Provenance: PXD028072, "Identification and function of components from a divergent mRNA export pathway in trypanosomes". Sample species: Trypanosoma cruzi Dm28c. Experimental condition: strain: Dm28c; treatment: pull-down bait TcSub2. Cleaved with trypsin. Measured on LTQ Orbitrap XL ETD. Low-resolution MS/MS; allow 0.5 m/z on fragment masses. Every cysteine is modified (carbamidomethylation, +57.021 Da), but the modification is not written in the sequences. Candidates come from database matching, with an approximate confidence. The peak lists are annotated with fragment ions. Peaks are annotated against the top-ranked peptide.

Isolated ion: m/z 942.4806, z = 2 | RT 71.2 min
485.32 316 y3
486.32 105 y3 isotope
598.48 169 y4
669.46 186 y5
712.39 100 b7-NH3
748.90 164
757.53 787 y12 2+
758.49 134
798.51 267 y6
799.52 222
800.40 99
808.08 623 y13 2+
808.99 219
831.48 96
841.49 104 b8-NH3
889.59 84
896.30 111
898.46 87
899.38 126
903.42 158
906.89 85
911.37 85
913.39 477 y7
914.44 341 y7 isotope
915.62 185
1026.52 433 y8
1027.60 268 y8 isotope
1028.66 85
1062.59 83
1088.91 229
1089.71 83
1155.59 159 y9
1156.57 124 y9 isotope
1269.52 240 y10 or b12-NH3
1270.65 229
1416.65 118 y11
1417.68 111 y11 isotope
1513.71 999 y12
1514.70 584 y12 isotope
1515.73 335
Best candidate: LGVTPFNEIDEAIFYR 99%
Modifications: none
Elemental formula: C88H130N20O26
Precursor error: +0.1 ppm
Matched intensity: 69%
Bonds covered: 10 of 15
Taxon: Trypanosoma cruzi
Precursor neutral mass: 1882.947 Da
Residues whose order the peaks leave open: L1-V3, F6-N7, F14-R16